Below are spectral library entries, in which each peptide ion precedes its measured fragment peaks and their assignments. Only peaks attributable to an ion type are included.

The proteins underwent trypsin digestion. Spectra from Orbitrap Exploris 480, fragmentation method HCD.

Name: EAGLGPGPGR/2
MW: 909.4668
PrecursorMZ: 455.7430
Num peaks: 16
102.056 7 a1
173.094 11 a2
183.078 16 b2-H2O
212.104 5 internal GPG
242.140 14 y5^2
258.111 14 b3
270.650 8 y6^2
325.190 16 internal GLGP
329.197 5 y3
386.218 11 y4
466.250 5 y5-NH3
483.270 51 y5
523.260 5 y6-NH3
540.291 100 y6
653.375 6 y7
710.403 29 y8
Confidence in the match: 99%

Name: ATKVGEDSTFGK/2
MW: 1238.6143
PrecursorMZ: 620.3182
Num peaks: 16
129.103 100 y1-H2O
130.088 11 y1-NH3
145.099 14 a2
147.114 20 y1
173.093 10 b2
204.136 10 y2
382.249 8 b4-H2O
400.260 22 b4
534.276 40 y10^2
584.798 10 y11^2
611.806 9 precursor-NH3^2
654.319 10 y6
783.369 8 y7
840.377 78 y8
939.451 52 y9
1067.542 13 y10
Confidence in the match: 99%